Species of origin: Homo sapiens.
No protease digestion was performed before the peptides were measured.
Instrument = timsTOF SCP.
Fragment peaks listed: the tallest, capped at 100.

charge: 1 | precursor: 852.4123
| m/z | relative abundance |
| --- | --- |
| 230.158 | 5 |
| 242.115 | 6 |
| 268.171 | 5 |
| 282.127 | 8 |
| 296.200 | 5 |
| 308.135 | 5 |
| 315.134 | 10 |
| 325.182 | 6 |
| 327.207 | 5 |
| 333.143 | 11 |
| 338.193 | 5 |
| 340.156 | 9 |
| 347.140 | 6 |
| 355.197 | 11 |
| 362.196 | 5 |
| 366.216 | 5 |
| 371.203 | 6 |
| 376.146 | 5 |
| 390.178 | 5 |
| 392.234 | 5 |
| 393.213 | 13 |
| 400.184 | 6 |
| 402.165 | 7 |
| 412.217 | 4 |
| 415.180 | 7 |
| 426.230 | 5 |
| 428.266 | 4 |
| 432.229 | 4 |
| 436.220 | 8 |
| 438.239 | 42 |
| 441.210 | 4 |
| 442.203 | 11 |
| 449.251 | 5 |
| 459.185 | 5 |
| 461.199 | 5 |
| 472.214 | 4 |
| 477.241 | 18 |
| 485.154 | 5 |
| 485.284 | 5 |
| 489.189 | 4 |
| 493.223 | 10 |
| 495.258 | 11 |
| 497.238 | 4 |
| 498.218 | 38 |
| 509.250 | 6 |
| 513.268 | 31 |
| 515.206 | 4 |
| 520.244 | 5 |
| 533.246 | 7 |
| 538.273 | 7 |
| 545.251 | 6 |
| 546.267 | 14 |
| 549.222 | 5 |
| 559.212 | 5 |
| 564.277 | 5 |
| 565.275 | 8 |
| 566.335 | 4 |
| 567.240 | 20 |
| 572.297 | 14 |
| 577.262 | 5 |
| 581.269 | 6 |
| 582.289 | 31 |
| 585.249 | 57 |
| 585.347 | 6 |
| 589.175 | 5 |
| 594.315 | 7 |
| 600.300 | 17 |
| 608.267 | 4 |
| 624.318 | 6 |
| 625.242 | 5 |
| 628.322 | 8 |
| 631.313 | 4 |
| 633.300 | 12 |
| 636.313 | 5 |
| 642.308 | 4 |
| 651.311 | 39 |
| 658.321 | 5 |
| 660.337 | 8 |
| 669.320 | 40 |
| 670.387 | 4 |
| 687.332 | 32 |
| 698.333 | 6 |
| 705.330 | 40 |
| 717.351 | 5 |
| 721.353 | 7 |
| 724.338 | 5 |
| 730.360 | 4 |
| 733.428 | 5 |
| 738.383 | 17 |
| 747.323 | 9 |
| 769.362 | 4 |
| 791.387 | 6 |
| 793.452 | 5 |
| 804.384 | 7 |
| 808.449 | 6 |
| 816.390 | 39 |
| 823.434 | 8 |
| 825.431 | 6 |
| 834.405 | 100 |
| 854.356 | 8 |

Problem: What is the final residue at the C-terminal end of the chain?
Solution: F (phenylalanine).

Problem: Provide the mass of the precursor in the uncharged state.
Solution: 851.405 Da = 1 × (m/z − 1.00728).

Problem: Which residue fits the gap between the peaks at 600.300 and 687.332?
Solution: The peaks are 87.032 apart, matching serine (S) with residue mass 87.032.

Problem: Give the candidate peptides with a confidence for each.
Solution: GPLSTGSSF - 99%

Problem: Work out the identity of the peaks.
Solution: 340.156 (y3+) | 498.218 (y5+) | 585.249 (y6+) | 698.333 (y7+) | 268.171 (b3+) | 355.197 (b4+) | 513.268 (b6+) | 600.300 (b7+) | 687.332 (b8+) | 567.240 (y6-H2O+) | 438.239 (b5-H2O+) | 495.258 (b6-H2O+) | 582.289 (b7-H2O+) | 669.320 (b8-H2O+) | 327.207 (a4+) | 572.297 (a7+) | 834.405 (prec-H2O+) | 333.143 (internal-STGS)

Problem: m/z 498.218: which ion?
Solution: Ion y5+ is the peak at m/z 498.218: the last 5 residues (TGSSF), charge 1+.

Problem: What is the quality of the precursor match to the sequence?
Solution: A theoretical m/z of 852.4098 puts the error at +3.0 ppm.

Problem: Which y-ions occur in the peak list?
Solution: y3, y5, y6 and y7.

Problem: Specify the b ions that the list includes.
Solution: b3, b4, b6, b7 and b8.